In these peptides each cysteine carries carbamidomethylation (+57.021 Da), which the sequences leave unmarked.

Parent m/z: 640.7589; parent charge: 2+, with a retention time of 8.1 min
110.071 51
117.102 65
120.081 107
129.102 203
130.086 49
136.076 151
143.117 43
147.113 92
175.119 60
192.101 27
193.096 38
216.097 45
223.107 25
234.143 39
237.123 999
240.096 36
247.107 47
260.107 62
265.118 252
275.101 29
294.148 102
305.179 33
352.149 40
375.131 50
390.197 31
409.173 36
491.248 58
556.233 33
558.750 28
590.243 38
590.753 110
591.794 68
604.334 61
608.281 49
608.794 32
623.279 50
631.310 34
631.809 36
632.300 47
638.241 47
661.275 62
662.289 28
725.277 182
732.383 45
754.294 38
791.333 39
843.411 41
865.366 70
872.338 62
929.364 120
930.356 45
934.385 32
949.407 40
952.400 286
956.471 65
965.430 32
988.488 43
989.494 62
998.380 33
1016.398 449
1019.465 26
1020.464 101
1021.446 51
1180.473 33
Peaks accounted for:
147.113	y1
294.148	y2
638.241	y5
725.277	y6
929.364	y8
1016.398	y9
265.118	b2
352.149	b3
409.173	b4
556.233	b5
872.338	b8
129.102	y1-H2O
130.086	y1-NH3
661.275	y6-CH4SO
865.366	y8-CH4SO
952.400	y9-CH4SO
998.380	y9-H2O
247.107	b2-H2O
237.123	a2
120.081	imm F
136.076	imm Y
Putative peptide: TYSGFSNDDM(ox)K
Estimated confidence: 99%
Elemental formula: C53H77N13O22S; Intensity explained: 63%; From protein: Heme binding protein 2 (hebp2, A0A8D3BK09); Protein positions: 134-144; Protein's organism: Scophthalmus maximus; Neutral mass: 1279.503 Da
Probably co-isolated: EYEQQLTNEK, 2+, precursor 641.30. Ions: y3 390.197, y4 491.248, y6 732.383, y8 989.494

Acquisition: In terms of species, the sample is from Scophthalmus maximus. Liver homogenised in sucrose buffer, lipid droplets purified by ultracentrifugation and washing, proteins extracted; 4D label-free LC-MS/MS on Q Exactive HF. Sample conditions: material: liver lipid droplets; time: 48 hours post-injection; treatment: PBS injection (control). Enzyme: trypsin. The spectra come from Q Exactive HF, and fragmentation was by HCD.